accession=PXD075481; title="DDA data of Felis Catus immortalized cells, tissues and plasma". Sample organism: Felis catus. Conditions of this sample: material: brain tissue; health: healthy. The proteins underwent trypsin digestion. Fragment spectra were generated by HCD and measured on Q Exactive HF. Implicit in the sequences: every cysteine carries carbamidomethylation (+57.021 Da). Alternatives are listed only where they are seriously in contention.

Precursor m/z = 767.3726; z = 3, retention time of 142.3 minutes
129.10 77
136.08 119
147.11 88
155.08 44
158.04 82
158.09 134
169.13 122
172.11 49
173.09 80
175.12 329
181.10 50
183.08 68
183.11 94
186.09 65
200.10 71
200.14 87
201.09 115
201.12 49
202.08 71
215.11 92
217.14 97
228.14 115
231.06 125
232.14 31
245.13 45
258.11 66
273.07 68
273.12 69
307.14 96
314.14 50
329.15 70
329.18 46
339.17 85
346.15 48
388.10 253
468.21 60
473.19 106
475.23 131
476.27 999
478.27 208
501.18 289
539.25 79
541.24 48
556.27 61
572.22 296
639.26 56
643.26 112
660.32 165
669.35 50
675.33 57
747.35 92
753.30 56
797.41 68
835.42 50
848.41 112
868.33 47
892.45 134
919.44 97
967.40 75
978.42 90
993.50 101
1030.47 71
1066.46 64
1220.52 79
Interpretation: QVQEAIAGISNAAQATSPTDEAK 0.90
Molecular formula: C95H158N28O38; Calculated mass: 2299.1292 Da; Precursor error: -14.4 ppm; Cleavages seen: 9 of 22; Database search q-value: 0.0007
Interpreted peaks:
- 129.10: y1-H2O
- 147.11: y1
- 200.14: a2
- 201.12: y2-NH3
- 228.14: b2
- 329.18: y3-H2O
- 339.17: b3-NH3
- 468.21: b4-NH3
- 539.25: b5-NH3
- 556.27: b5
- 660.32: y6
- 669.35: b6
- 747.35: y7
- 797.41: b8
- 848.41: y8
- 919.44: y9
- 1030.47: y10-NH3